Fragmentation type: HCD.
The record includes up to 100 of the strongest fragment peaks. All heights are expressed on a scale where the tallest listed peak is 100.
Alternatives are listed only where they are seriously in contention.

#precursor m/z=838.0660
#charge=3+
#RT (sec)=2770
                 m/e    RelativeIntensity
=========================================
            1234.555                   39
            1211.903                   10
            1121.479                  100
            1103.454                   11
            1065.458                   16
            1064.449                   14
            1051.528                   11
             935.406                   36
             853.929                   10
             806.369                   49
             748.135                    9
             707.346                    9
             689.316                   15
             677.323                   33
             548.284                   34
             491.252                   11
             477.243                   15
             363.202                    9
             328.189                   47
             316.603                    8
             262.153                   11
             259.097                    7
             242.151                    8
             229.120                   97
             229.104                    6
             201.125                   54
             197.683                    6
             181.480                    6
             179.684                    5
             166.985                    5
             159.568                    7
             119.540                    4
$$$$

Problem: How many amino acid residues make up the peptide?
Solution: 22 residues.

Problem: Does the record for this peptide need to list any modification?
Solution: Negative.

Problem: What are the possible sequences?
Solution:
- DLVYSEIQTTQLGEEEEANTSR (0.99)

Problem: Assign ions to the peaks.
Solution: 262.153 [y2 +SR], 363.202 [y3 +T], 477.243 [y4 +N], 548.284 [y5 +A], 677.323 [y6 +E], 806.369 [y7 +E], 935.406 [y8 +E], 1064.449 [y9 +E], 1121.479 [y10 +G], 1234.555 [y11 +L], 229.120 [b2 +DL], 328.189 [b3 +V], 491.252 [b4 +Y], 1103.454 [y10-H2O], 689.316 [b6-H2O], 201.125 [a2], 242.151 [internal-IQ], 1065.458 [y9 M+1]

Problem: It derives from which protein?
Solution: Fc receptor-like protein 4 (FCRL4, Q96PJ5), residues 460 to 481.